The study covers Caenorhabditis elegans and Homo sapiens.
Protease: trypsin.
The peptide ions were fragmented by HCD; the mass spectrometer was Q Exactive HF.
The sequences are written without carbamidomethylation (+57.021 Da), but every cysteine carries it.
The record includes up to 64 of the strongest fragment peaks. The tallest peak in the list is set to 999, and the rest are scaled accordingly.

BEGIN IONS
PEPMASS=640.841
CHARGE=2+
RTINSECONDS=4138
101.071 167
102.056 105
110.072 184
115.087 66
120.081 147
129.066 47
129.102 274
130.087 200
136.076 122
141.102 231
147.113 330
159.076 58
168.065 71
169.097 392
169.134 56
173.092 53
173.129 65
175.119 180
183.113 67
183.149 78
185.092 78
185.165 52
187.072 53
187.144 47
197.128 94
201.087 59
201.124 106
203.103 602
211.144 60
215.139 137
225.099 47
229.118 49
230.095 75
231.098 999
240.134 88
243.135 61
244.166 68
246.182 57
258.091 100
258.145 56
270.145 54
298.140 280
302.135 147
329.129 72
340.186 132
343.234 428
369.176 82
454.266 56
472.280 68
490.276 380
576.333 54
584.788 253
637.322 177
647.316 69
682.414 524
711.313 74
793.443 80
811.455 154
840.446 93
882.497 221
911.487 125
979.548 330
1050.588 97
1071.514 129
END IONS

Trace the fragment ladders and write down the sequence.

Converting the precursor at m/z 640.841 (2+) to neutral mass gives 1279.667 Da.

Stepping through the y ions from the C-terminus, beginning from water plus a proton (19.018):
y1 147.113: +128.095 = K
y2 246.182: +99.069 = V
y3 343.234: +97.052 = P
y4 472.280: +129.046 = E
y6 682.414: +210.134 = a gap that could be L/I + P
y7 811.455: +129.041 = E
y8 882.497: +71.042 = A
y9 979.548: +97.051 = P
y10 1050.588: +71.040 = A
Subtracting the last y ion from MH+: 230.09 = a gap that could be E + T

b series, reading in from the N-terminus, initial value a proton (1.007):
b2 231.098: +230.091 = a gap that could be E + T, or M + V
b3 302.135: +71.037 = A

The steps fix (230.091 Da)APAE(210.134 Da)EPVK, where a mass stands for residues that they leave open.

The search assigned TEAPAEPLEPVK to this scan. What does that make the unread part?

The gap of 230.091 is TE, calculated 230.090.
The gap of 210.134 is PL, calculated 210.137.
Total: 1279.666 Da calculated, 1279.667 Da from the precursor.

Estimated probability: 99%
Peaks accounted for:
mz,ion
147.113,y1
246.182,y2
343.234,y3
472.280,y4
682.414,y6
811.455,y7
882.497,y8
979.548,y9
490.276,y9²⁺
1050.588,y10
231.098,b2
302.135,b3
129.102,y1-H2O
130.087,y1-NH3
454.266,y4-H2O
793.443,y7-H2O
203.103,a2
141.102,internal AP-CO
169.097,internal AP
169.134,internal PV-CO
173.092,internal EA-CO
183.149,internal PL-CO
197.128,internal PV
201.087,internal EA
211.144,internal PL
215.139,internal LE-CO
240.134,internal APA
243.135,internal LE
298.140,internal EAP
340.186,internal EPL
369.176,internal EAPA
637.322,internal PAEPLE
102.056,E immonium